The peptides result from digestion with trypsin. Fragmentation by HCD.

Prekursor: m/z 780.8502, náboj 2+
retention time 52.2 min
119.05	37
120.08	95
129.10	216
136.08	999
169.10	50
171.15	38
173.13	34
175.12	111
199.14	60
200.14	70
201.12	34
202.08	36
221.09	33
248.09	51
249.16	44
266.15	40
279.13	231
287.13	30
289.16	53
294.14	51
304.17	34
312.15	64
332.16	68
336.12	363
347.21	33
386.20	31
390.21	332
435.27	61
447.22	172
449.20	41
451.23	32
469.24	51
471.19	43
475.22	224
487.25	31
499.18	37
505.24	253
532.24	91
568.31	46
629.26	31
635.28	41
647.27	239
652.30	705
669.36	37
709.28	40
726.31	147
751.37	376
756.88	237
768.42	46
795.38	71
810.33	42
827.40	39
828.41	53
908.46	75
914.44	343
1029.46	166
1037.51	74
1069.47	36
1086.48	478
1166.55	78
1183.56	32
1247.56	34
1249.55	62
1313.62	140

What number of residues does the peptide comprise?
Length: 13 residues.

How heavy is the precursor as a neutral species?
By the relation M = (m/z − 1.00728) × 2, M is 1559.686 Da.

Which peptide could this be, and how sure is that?
#1 (pyro)-QSLYGDYVFDTNR - 99%

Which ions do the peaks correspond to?
m/z 136.08: imm. Y
m/z 652.30: y5
m/z 1086.48: y9
m/z 751.37: y6
m/z 336.12: int YGD
m/z 914.44: y7
m/z 390.21: y3
m/z 505.24: y4
m/z 647.27: b6
m/z 475.22: b4
m/z 447.22: a4
m/z 1029.46: y8
m/z 175.12: y1
m/z 120.08: imm. F
m/z 532.24: b5
m/z 312.15: b3
m/z 1249.55: y10
m/z 289.16: y2
m/z 294.14: b3-H2O
m/z 810.33: b7
m/z 635.28: y5-NH3
m/z 449.20: int LYGD
m/z 499.18: int YGDY
m/z 1069.47: y9-NH3
m/z 201.12: int SL
m/z 173.13: int SL-CO
m/z 221.09: int YG
m/z 629.26: b6-H2O

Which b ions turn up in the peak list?
b3, b4, b5, b6 and b7.

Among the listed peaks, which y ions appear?
y1, y2, y3, y4, y5, y6, y7, y8, y9 and y10.

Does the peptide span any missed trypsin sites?
There are none.